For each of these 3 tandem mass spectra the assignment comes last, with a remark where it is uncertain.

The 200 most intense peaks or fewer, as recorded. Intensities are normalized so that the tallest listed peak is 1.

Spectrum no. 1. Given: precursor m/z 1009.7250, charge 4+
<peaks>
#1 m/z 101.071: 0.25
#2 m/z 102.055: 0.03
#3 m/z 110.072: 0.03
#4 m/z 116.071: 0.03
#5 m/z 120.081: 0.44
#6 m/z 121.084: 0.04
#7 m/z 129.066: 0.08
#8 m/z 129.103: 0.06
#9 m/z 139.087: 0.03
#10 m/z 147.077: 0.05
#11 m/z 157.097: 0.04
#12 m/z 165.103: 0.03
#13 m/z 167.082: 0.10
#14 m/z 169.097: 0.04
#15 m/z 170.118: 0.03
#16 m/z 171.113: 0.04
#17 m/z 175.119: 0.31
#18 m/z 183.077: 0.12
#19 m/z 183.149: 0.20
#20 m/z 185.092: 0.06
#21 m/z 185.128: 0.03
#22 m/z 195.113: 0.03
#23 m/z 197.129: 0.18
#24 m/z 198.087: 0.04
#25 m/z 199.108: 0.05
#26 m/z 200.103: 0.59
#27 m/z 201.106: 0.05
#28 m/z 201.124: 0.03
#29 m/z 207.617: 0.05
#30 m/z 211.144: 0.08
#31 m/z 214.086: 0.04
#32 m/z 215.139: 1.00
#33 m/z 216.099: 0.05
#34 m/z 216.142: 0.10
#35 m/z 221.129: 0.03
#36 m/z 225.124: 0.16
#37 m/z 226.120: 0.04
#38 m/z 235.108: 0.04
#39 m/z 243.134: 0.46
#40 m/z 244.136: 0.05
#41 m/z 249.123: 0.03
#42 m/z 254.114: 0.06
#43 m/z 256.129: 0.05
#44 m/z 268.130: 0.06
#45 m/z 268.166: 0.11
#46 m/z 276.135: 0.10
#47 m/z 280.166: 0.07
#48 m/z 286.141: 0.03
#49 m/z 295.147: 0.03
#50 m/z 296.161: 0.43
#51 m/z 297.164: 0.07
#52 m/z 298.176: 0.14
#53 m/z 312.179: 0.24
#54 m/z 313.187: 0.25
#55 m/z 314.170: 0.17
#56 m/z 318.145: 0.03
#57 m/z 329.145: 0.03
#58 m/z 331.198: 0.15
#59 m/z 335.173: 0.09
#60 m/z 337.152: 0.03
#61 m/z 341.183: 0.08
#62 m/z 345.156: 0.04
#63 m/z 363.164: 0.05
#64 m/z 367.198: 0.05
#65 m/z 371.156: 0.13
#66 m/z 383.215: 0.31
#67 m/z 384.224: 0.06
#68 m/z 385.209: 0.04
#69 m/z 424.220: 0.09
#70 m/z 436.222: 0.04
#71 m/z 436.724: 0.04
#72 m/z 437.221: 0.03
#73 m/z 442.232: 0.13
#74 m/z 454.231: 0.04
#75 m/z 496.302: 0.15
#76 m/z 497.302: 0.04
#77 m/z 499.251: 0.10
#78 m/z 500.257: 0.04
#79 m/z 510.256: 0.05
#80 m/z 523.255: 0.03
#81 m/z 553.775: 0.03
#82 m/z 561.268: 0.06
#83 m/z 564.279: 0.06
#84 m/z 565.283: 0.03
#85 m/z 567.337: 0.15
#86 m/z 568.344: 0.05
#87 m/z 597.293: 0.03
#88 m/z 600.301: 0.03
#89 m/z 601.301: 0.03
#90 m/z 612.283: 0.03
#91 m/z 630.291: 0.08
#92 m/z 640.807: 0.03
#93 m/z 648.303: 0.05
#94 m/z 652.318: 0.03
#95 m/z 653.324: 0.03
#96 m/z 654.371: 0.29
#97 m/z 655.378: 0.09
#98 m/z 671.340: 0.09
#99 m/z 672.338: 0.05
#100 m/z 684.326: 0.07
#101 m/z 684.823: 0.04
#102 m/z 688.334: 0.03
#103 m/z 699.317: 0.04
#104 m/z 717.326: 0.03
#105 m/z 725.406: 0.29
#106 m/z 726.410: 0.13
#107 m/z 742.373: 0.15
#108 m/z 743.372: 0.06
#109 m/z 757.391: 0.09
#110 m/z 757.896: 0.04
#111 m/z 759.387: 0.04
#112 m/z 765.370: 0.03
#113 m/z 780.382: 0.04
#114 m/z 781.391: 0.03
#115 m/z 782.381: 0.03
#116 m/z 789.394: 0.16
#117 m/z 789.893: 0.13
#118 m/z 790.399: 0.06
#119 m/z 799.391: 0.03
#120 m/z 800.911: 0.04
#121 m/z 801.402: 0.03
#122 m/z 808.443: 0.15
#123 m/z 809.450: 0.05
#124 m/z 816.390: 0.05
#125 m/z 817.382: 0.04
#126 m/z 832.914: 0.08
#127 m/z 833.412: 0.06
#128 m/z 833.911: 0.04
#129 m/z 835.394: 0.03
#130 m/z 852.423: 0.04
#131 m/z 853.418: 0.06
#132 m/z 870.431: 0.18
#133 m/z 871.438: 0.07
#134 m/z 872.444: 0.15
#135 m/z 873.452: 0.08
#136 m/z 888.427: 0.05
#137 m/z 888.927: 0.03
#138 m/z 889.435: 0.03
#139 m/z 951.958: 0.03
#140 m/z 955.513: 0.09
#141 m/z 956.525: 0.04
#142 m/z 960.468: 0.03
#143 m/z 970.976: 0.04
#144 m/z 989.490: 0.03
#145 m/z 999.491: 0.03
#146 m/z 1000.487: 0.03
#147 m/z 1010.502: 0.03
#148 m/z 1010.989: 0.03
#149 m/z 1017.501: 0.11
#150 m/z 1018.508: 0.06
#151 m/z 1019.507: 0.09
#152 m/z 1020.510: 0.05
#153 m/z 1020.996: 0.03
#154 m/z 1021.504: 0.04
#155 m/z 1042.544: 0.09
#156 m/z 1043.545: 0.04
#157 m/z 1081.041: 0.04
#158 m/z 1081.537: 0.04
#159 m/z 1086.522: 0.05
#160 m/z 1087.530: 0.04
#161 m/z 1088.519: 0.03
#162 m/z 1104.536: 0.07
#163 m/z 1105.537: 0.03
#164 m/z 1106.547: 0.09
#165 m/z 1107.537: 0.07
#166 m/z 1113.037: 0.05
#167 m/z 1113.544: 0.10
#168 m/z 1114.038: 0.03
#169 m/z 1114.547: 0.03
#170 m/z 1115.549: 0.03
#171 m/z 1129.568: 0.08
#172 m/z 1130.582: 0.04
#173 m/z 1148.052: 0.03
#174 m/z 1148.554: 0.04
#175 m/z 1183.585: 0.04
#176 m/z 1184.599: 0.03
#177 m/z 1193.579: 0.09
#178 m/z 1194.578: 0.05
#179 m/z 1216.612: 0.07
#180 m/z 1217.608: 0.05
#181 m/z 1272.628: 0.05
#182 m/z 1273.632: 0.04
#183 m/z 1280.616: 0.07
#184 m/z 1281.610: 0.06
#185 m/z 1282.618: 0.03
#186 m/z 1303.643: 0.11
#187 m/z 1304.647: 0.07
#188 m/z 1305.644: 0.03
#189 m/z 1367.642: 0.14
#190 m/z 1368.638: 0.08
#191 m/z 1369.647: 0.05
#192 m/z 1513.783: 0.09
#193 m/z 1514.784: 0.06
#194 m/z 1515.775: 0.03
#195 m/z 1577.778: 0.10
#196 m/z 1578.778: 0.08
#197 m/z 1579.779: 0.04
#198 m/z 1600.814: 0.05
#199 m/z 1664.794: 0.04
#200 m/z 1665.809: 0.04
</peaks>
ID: EIAQPTGDKTAAQFSVS(ph)PSTFQSPISSSSFM(ox)ASALAHR
Conf.: low, 60%
Competing matches: EIAQPTGDKTAAQFS(ph)VSPSTFQSPISSSSFM(ox)ASALAHR [very low, 25%]; EIAQPTGDKT(ph)AAQFSVSPSTFQSPISSSSFM(ox)ASALAHR [very low, 10%]
These differ only in where the modification sits.
What each peak is (top candidate): 175.119 [y1], 312.179 [y2], 383.215 [y3], 496.302 [y4], 567.337 [y5], 654.371 [y6], 725.406 [y7], 872.444 [y8], 1019.507 [y9], 510.256 [y9²⁺], 1106.547 [y10], 553.775 [y10²⁺], 1193.579 [y11], 597.293 [y11²⁺], 1280.616 [y12], 640.807 [y12²⁺], 1367.642 [y13], 684.326 [y13²⁺], 1577.778 [y15], 789.394 [y15²⁺], 1664.794 [y16], 832.914 [y16²⁺], 1020.996 [y19²⁺], 1113.037 [y21²⁺], 742.373 [y21³⁺], 243.134 [b2], 314.170 [b3], 442.232 [b4], 1183.585 [b12], 295.147 [y2-NH3], 808.443 [y8-CH4SO], 955.513 [y9-CH4SO], 1042.544 [y10-CH4SO], 1088.519 [y10-H2O], 1216.612 [y12-CH4SO], 1303.643 [y13-CH4SO], 1513.783 [y15-CH4SO], 757.391 [y15-CH4SO²⁺], 780.382 [y15-H2O²⁺], 1600.814 [y16-CH4SO], 800.911 [y16-CH4SO²⁺], 888.427 [y17-NH3²⁺], 1081.041 [y21-CH4SO²⁺], 1104.536 [y21-NH3²⁺], 225.124 [b2-H2O], 296.161 [b3-H2O], 424.220 [b4-H2O], 102.055 [a1], 215.139 [a2], 157.097 [internal PS-CO], 167.082 [internal PS-H2O], 171.113 [internal PT-CO], 183.149 [internal PI-CO], 185.092 [internal PS], 185.128 [internal IA], 198.087 [internal QS-H2O], 199.108 [internal PT], 200.103 [internal AQ], 201.124 [internal IS], 211.144 [internal PI], 216.099 [internal QS], 221.129 [internal TF-CO], 226.120 [internal QP], 235.108 [internal FS], 249.123 [internal TF], 256.129 [internal PTG], 268.130 [internal PST-H2O], 276.135 [internal QF], 280.166 [internal SPI-H2O], 286.141 [internal PST], 298.176 [internal SPI], 313.187 [internal IAQ], 371.156 [internal PTGD], 385.209 [internal SPIS], 499.251 [internal PTGDK], 561.268 [internal PSTFQ], 600.301 [internal PTGDKT], 648.303 [internal PSTFQS], 101.071 [Imm-Q], 110.072 [Imm-H], 120.081 [Imm-F], 121.084 [Imm-F+i], 201.106 [internal AQ+i], 216.142 [a2+i], 244.136 [b2+i], 297.164 [b3-H2O+i], 497.302 [y4+i], 500.257 [internal PTGDK+i], 568.344 [y5+i], 655.378 [y6+i], 684.823 [y13²⁺+i], 726.410 [y7+i], 757.896 [y15-CH4SO²⁺+i], 789.893 [y15²⁺+i], 790.399 [y15²⁺+2i], 809.450 [y8-CH4SO+i], 833.412 [y16²⁺+i], 833.911 [y16²⁺+2i], 873.452 [y8+i], 888.927 [y17-NH3²⁺+i], 889.435 [y17-NH3²⁺+2i], 1020.510 [y9+i], 1021.504 [y19²⁺+i], 1043.545 [y10-CH4SO+i], 1081.537 [y21-CH4SO²⁺+i], 1113.544 [y21²⁺+i], 1114.038 [y21²⁺+2i], 1114.547 [y21²⁺+3i], 1194.578 [y11+i], 1217.608 [y12-CH4SO+i], 1281.610 [y12+i], 1282.618 [y12+2i], 1304.647 [y13-CH4SO+i], 1305.644 [y13-CH4SO+2i], 1368.638 [y13+i], 1369.647 [y13+2i], 1514.784 [y15-CH4SO+i], 1515.775 [y15-CH4SO+2i], 1578.778 [y15+i], 1579.779 [y15+2i], 1665.809 [y16+i]

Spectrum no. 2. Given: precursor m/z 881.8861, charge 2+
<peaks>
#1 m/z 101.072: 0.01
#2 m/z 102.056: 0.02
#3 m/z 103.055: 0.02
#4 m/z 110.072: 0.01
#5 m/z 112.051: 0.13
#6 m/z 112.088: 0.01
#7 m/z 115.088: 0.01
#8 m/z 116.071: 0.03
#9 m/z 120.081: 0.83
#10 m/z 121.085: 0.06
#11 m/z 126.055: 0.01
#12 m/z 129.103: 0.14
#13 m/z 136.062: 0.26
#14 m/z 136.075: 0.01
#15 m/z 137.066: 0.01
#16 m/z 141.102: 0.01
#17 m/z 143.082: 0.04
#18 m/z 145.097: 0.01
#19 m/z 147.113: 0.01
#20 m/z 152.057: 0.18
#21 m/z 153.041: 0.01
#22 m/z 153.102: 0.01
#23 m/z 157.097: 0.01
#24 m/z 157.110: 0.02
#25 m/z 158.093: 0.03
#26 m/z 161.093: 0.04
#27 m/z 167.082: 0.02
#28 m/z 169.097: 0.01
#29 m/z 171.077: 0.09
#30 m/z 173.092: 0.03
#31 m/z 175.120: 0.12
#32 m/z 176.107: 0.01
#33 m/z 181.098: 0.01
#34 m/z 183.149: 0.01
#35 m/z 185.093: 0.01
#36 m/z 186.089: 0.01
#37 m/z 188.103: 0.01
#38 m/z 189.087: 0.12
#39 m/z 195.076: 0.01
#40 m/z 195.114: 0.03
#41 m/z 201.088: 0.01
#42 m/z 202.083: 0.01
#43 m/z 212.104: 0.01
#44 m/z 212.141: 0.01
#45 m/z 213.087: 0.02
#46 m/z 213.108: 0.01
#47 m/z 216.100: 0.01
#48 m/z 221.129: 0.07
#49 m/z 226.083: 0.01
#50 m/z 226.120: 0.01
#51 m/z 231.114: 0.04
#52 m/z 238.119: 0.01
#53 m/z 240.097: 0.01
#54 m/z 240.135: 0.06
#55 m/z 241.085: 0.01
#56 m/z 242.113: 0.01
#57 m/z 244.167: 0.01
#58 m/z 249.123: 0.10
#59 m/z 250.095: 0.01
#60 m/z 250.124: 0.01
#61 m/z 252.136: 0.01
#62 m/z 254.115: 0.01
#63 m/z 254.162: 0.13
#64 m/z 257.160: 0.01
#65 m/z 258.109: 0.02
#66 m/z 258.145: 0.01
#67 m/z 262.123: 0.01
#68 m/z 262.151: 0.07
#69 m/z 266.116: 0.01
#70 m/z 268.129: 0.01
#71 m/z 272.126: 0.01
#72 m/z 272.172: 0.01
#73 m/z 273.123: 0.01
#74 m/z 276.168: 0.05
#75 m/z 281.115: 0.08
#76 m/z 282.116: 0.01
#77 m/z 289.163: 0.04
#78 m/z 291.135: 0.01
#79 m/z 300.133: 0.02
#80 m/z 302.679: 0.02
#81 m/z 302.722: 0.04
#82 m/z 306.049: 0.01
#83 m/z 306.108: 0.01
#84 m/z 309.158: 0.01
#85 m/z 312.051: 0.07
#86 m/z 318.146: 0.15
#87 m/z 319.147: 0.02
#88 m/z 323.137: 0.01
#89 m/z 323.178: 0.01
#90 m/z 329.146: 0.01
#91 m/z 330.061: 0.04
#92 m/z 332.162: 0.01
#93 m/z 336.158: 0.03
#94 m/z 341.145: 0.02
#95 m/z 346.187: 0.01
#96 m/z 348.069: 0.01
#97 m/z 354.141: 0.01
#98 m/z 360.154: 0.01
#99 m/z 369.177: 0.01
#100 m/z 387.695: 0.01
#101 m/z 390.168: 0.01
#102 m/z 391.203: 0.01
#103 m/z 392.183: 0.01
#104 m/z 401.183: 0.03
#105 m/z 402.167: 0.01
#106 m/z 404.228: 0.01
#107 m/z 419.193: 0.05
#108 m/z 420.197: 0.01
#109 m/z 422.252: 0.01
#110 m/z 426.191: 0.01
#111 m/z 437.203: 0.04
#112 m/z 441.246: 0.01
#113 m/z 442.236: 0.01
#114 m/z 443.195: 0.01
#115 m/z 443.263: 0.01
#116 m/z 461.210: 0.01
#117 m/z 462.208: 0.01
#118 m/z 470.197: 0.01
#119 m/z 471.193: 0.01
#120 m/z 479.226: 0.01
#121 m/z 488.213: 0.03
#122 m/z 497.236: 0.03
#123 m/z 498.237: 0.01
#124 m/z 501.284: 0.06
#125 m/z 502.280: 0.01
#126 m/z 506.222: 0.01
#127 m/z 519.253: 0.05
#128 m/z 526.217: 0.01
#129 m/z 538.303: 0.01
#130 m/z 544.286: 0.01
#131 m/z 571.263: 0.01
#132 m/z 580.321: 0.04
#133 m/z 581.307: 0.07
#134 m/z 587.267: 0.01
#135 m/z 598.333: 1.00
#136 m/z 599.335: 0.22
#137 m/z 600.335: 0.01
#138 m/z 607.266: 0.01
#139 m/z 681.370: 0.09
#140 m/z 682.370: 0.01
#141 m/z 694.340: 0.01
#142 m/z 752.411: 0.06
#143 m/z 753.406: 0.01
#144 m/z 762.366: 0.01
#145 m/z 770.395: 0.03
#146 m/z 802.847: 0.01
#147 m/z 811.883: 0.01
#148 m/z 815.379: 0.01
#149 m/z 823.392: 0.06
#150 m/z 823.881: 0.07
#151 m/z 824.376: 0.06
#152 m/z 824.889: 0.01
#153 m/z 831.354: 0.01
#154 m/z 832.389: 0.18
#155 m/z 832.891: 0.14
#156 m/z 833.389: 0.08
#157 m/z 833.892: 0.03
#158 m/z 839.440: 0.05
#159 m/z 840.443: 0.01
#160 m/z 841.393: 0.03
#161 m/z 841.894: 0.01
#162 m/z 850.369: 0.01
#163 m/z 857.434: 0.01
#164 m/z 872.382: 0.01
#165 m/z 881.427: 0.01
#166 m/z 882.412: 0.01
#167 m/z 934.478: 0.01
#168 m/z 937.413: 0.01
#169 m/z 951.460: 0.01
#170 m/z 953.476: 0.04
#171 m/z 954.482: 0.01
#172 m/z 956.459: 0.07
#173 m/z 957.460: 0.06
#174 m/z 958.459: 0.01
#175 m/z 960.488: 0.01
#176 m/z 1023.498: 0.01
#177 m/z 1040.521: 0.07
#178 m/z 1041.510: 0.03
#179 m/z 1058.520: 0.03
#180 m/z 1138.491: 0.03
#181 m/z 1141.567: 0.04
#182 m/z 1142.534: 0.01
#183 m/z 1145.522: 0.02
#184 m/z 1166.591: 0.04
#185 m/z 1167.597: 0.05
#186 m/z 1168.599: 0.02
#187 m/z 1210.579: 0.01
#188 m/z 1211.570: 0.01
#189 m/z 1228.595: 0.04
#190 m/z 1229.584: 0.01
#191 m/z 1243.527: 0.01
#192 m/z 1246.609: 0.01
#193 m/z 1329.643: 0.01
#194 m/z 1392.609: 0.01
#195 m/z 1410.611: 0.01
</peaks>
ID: STFTSTSNSAT(ph)PPQTR
Conf.: fairly high, 95%
What each peak is: 175.120 [y1], 276.168 [y2], 404.228 [y3], 501.284 [y4], 598.333 [y5], 850.369 [y7], 937.413 [y8], 1138.491 [y10], 189.087 [b2], 336.158 [b3], 437.203 [b4], 157.110 [y1-H2O], 158.093 [y1-NH3], 580.321 [y5-H2O], 581.307 [y5-NH3], 681.370 [y6-H3PO4], 752.411 [y7-H3PO4], 832.389 [y7-H2O], 839.440 [y8-H3PO4], 953.476 [y9-H3PO4], 1040.521 [y10-H3PO4], 1141.567 [y11-H3PO4], 1228.595 [y12-H3PO4], 1329.643 [y13-H3PO4], 1410.611 [y13-NH3], 171.077 [b2-H2O], 318.146 [b3-H2O], 419.193 [b4-H2O], 506.222 [b5-H2O], 607.266 [b6-H2O], 161.093 [a2], 195.114 [internal PP], 202.083 [internal SN], 221.129 [internal TF-CO], 226.120 [internal PQ], 231.114 [internal TF-H2O], 249.123 [internal TF], 273.123 [internal NSA], 360.154 [internal SNSA], 101.072 [Imm-Q], 112.088 [Imm-R-NH3], 120.081 [Imm-F], 121.085 [Imm-F+i], 250.124 [internal TF+i], 319.147 [b3-H2O+i], 420.197 [b4-H2O+i], 599.335 [y5+i], 600.335 [y5+2i], 682.370 [y6-H3PO4+i], 833.389 [y7-H2O+i], 840.443 [y8-H3PO4+i], 954.482 [y9-H3PO4+i]

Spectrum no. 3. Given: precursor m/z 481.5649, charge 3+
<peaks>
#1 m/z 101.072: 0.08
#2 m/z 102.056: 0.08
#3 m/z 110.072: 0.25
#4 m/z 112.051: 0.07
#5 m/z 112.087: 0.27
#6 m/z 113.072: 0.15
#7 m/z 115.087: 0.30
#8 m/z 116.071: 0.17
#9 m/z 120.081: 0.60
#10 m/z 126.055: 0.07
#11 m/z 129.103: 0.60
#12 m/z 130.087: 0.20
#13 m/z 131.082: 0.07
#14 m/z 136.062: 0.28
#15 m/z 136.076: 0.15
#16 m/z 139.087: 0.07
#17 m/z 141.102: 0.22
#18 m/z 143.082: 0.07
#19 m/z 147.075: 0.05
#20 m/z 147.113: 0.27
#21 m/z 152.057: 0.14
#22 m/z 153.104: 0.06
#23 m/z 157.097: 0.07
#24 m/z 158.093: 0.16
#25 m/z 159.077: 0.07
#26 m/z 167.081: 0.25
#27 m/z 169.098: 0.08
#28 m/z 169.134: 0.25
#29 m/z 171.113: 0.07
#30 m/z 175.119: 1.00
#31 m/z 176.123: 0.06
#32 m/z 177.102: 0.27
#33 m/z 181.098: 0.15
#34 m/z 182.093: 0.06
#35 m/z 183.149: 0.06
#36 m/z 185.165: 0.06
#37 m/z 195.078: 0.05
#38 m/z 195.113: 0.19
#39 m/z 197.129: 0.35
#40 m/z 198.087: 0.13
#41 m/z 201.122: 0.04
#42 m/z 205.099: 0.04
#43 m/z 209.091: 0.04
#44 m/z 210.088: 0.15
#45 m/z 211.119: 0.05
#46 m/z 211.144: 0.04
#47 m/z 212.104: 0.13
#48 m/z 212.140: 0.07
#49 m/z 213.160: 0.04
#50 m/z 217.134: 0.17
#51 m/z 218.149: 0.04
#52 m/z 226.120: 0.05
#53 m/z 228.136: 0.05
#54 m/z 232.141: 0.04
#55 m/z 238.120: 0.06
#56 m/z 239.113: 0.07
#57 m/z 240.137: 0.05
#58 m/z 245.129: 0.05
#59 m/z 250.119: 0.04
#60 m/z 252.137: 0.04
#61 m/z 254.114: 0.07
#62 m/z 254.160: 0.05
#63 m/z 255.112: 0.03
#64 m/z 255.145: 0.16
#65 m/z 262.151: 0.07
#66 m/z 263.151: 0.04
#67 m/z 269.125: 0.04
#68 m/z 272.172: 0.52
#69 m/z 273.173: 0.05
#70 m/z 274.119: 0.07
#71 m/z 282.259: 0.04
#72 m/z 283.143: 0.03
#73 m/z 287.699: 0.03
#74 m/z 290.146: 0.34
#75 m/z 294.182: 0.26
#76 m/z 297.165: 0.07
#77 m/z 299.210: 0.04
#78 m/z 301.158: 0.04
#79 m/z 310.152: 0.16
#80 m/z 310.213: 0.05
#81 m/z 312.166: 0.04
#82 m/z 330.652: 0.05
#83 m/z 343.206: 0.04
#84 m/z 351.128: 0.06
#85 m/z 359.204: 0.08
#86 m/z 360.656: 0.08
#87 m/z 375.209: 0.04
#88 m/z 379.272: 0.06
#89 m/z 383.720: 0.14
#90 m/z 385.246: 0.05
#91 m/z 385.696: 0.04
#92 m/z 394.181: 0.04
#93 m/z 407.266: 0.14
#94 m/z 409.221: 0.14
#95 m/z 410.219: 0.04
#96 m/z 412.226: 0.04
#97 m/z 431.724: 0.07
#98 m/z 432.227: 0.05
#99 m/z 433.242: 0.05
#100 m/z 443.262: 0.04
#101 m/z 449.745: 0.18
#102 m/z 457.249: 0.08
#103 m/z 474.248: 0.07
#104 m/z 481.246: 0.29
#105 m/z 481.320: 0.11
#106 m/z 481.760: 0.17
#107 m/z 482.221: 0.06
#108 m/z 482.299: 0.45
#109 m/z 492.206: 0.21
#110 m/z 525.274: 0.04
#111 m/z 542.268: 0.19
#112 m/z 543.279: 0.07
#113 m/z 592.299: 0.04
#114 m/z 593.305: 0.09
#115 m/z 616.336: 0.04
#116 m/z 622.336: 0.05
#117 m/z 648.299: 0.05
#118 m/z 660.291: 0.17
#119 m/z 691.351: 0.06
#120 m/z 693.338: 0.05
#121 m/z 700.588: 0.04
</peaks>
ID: THAVPSPLNS(ph)PSR
Conf.: high, 98%
What each peak is: 175.119 [y1], 262.151 [y2], 359.204 [y3], 239.113 [b2], 310.152 [b3], 409.221 [b4], 593.305 [b6], 158.093 [y1-NH3], 542.268 [y5-H3PO4], 622.336 [y12-H3PO4²⁺], 211.119 [a2], 110.072 [Imm-H], 112.087 [Imm-R-NH3], 176.123 [y1+i]

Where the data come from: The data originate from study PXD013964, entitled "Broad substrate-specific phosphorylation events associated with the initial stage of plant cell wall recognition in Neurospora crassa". The origin of the sample is Neurospora crassa. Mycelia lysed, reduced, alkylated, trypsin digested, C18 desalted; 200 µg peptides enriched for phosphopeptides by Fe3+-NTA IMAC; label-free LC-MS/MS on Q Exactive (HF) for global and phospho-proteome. Digestion: trypsin.